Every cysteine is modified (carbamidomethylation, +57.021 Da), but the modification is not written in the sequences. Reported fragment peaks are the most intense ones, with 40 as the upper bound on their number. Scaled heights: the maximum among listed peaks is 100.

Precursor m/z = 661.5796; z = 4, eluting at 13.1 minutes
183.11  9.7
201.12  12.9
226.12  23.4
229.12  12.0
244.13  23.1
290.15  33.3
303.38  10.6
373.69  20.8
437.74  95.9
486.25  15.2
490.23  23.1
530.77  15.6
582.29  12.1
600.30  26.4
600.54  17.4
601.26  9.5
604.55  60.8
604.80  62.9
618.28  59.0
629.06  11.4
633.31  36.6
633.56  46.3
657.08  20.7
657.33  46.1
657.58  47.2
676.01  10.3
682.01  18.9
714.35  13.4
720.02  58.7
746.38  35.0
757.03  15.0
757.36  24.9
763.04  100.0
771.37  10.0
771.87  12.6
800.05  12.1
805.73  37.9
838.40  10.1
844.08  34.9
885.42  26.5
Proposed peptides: not identified
Observed mass: 2642.289 Da

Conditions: Sample from Homo sapiens. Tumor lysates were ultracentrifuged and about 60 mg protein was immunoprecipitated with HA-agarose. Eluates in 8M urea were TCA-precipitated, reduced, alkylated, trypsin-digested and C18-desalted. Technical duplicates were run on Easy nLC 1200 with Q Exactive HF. The proteins were cleaved with trypsin. Acquisition details: instrument Q Exactive HF, fragmentation HCD.